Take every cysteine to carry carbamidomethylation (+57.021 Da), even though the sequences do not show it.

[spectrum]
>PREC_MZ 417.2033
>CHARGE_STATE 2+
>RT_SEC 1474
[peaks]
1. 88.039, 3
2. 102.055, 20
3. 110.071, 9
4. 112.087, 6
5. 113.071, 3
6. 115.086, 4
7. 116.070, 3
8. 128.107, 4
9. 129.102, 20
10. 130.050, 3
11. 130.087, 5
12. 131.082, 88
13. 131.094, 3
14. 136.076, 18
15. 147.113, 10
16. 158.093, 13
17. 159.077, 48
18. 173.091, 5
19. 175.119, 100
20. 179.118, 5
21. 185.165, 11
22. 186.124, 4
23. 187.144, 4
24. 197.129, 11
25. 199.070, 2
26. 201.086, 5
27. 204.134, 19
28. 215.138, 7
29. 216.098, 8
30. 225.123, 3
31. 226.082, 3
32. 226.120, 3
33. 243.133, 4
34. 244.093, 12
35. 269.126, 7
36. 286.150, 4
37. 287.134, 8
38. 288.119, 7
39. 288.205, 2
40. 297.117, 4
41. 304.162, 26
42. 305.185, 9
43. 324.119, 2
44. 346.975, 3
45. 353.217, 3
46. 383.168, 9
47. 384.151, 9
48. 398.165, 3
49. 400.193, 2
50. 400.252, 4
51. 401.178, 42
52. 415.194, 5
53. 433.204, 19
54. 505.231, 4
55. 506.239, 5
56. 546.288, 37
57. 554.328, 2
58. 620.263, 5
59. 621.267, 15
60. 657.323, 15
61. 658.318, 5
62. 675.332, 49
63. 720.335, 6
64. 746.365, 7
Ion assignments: y1 +R = 175.119; y2 +E = 304.162; y3 +E = 433.204; y4 +L = 546.288; y5 +E = 675.332; y6 +A = 746.365; b2 +SA = 159.077; b3 +E = 288.119; y1-NH3 = 158.093; y2-H2O = 286.150; y2-NH3 = 287.134; y3-H2O = 415.194; y5-H2O = 657.323; a2 = 131.082; int. AE-CO = 173.091; int. AE = 201.086; int. EL-CO = 215.138; int. EL-H2O = 225.123; int. EL = 243.133; immonium E = 102.055; immonium R-NH3 = 112.087
Putative IDs:
#1 SAELEER (about even, 50%)
#2 SAEIEER (about even, 50%)
Leucine and isoleucine cannot be told apart here.
Neutral mass: 832.392 Da

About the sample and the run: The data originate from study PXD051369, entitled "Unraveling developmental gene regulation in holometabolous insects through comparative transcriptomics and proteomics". This one is from Bombyx mori. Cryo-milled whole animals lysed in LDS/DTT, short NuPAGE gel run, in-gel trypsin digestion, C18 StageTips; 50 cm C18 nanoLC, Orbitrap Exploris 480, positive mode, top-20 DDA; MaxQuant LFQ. Sample details: material: whole animal; time: egg, freshly laid (white); stage: egg. Proteins were subjected to digestion with trypsin. Fragmentation was carried out by HCD, with Orbitrap Exploris 480 as the instrument.